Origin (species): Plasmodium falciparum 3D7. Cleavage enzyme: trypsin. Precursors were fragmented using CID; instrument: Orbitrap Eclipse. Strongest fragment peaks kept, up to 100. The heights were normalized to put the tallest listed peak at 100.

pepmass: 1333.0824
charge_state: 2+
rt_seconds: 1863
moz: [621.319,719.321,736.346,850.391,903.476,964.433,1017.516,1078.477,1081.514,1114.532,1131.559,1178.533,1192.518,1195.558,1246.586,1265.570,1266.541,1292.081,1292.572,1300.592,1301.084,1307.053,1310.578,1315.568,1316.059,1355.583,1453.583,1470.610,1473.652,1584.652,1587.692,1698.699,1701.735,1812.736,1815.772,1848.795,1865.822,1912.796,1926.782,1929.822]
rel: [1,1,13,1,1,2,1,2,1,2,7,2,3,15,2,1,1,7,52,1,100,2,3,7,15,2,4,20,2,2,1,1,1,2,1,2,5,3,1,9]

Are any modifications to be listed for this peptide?
Yes, report a TMT 6/10/11-plex tag on the N-terminus, oxidation on M15 and a TMT 6/10/11-plex tag on K18.

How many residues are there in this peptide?
Peptide length = 18 residues.

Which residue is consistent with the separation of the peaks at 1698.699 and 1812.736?
The interval measures 114.037 and matches asparagine (N), residue mass 114.043.

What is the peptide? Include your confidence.
- [TMT6plex]-NNYDNNNNYDNNNNM[Oxidation]SEK[TMT6plex] | firm

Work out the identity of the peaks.
mz,ion
1081.51,y7
1195.56,y8 +N
1310.58,y9 +D
1473.65,y10 +Y
1587.69,y11 +N
1701.74,y12 +N
1815.77,y13 +N
1929.82,y14 +N
621.32,b3 +[TMT6plex]-NNY
736.35,b4 +D
850.39,b5 +N
964.43,b6 +N
1078.48,b7 +N
1192.52,b8 +N
1355.58,b9 +Y
1470.61,b10 +D
1584.65,b11 +N
1698.70,b12 +N
1812.74,b13 +N
1926.78,b14 +N
903.48,y6-CH4SO
1017.52,y7-CH4SO
1131.56,y8-CH4SO
1178.53,y8-NH3
1246.59,y9-CH4SO
1292.57,y9-H2O
1865.82,y14-CH4SO
1912.80,y14-NH3
719.32,b4-NH3
1453.58,b10-NH3
1301.08,prec-CH4SO²⁺

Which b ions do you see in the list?
b3, b4, b5, b6, b7, b8, b9, b10, b11, b12, b13 and b14.

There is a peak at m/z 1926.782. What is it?
That's b14 at m/z 1926.782, in other words the first 14 residues (NNYDNNNNYDNNNN), charge 1+.